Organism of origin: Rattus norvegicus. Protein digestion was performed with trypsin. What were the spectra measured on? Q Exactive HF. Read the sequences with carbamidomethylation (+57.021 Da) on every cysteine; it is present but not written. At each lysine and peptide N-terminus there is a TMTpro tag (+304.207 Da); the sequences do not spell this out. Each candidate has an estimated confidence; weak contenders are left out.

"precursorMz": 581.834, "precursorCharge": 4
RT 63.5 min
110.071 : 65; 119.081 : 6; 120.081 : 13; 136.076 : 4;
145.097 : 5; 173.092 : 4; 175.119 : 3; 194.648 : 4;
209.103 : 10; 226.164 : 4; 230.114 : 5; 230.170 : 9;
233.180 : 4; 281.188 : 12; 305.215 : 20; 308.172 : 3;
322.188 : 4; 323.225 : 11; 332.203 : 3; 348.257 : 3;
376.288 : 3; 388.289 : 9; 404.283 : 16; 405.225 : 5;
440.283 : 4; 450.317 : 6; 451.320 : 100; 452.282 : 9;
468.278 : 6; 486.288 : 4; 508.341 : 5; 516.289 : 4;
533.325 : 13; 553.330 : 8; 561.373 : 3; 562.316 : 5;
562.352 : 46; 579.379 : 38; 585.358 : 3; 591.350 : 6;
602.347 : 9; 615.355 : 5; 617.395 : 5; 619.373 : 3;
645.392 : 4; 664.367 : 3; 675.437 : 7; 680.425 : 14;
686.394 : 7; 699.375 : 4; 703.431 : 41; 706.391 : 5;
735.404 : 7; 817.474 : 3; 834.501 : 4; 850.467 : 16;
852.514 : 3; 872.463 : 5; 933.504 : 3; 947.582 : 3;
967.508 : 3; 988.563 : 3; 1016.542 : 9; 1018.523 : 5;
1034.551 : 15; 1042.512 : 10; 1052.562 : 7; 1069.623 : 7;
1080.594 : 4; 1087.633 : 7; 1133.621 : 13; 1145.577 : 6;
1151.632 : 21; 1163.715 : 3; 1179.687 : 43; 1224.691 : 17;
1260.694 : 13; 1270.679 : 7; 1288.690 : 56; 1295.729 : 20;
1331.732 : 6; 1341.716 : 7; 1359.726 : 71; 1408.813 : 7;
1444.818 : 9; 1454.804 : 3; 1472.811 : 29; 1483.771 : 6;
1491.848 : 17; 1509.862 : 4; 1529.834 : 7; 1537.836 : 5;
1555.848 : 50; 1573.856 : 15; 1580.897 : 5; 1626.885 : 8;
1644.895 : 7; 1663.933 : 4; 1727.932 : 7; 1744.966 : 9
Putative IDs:
1. VEGLM(ox)TTVHAITATQK (firm, 99%)
Modified residues: oxidation on M5; Cleavages seen: 13 of 15; Observed mass: 2323.307 Da; Cleavage: one end was not made by the enzyme; Stretches of unproven order: G3-L4
Peak identities: 451.320 = y1, 1359.726 = b10, 110.071 = imm H, 1288.690 = b9, 1555.848 = b12-H2O, 562.352 = a3, 703.431 = b4, 579.379 = y2, 1472.811 = b11, 1151.632 = b8, 305.215 = tag ion, 1295.729 = b10-CH4SO, 1224.691 = b9-CH4SO, 404.283 = b1, 850.467 = b5, 1573.856 = b12, 1034.551 = b7-H2O, 680.425 = y3, 1133.621 = b8-H2O, 1260.694 = a9, 533.325 = b2, 209.103 = int(HA), 1444.818 = a11, 1626.885 = b13-H2O, 1727.932 = b14-H2O, 675.437 = a4, 1270.679 = b9-H2O, 1087.633 = b8-CH4SO, 1052.562 = b7, 1644.895 = b13, 1408.813 = b11-CH4SO, 1341.716 = b10-H2O, 1331.732 = a10, 230.114 = int(TQ), 1580.897 = b13-CH4SO, 145.097 = int(TA-CO), 226.164 = y1^2, 173.092 = int(TA), 322.188 = int(HAI), 1509.862 = b12-CH4SO, 834.501 = y5-H2O, 308.172 = int(VHA), 852.514 = y5, 376.288 = a1, 947.582 = y6-H2O, 988.563 = b7-CH4SO, 933.504 = b6-H2O, 332.203 = y3-NH3^2, 1454.804 = b11-H2O